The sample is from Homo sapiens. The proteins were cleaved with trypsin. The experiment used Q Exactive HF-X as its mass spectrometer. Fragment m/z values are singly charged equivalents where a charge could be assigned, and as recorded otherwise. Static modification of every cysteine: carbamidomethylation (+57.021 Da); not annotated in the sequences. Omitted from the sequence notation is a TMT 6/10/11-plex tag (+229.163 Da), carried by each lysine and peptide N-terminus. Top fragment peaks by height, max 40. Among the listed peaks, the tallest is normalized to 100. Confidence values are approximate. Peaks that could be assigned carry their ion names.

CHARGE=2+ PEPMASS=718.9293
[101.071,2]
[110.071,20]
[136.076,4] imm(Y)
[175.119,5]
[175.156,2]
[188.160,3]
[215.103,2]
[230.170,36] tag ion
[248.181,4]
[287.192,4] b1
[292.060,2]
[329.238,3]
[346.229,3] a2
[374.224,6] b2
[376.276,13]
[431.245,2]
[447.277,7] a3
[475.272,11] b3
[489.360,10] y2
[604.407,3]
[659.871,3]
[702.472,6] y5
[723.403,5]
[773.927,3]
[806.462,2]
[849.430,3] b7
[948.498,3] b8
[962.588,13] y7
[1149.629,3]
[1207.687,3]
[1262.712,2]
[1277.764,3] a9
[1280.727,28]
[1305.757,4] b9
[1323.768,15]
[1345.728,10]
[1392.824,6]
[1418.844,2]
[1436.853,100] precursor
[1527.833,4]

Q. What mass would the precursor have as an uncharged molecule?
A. Subtract 1.00728 from the m/z and multiply the result by 2: 1435.844 Da.

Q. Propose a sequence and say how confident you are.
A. GSTPYGGVKL
Match confidence: very high
Alternatives: none close

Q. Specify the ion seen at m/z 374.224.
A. Ion: b2. m/z: 374.224. Corresponds to the first 2 residues (GS), charge 1+.

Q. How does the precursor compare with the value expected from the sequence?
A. The theoretical m/z is 718.9293, which gives an error of 0.0 ppm.